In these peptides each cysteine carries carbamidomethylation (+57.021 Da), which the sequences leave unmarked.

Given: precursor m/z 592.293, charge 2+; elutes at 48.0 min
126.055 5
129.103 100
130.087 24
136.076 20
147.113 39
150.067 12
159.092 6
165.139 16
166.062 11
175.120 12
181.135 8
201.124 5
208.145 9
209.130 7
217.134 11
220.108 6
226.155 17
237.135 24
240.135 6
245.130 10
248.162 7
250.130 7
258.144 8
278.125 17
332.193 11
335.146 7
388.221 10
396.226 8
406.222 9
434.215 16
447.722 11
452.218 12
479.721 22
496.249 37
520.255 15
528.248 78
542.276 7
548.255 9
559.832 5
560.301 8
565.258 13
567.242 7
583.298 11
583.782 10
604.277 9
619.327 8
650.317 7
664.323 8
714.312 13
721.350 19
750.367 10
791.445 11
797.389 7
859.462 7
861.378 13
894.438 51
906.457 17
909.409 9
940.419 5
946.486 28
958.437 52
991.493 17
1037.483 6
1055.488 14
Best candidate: KPPFFDGM[+15.9949]TK - 0.99
PTMs: oxidation on M8
Chemical formula: C55H82N12O15S
Bond coverage: 8 of 9
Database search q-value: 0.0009
Annotation: [(129.103, "y1-H2O"), (130.087, "y1-NH3"), (147.113, "y1"), (208.145, "b2-H2O"), (209.130, "b2-NH3"), (226.155, "b2"), (248.162, "y2"), (388.221, "y4-CH4SO"), (447.722, "y8-CH4SO²⁺"), (452.218, "y4"), (479.721, "y8²⁺"), (496.249, "y9-CH4SO²⁺"), (528.248, "y9²⁺"), (567.242, "y5"), (583.782, "precursor-NH3²⁺"), (604.277, "internal PPFFD"), (650.317, "y6-CH4SO"), (714.312, "y6"), (797.389, "y7-CH4SO"), (861.378, "y7"), (894.438, "y8-CH4SO"), (940.419, "y8-H2O"), (958.437, "y8"), (991.493, "y9-CH4SO"), (1037.483, "b9"), (1055.488, "y9")]

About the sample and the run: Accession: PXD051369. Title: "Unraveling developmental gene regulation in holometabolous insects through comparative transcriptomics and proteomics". Sample species: Bombyx mori. Experimental condition: material: whole animal; time: pupa, day 3 post-pupation; stage: pupa. The digesting enzyme was trypsin. Mass spectrometer Orbitrap Exploris 480, fragmentation HCD.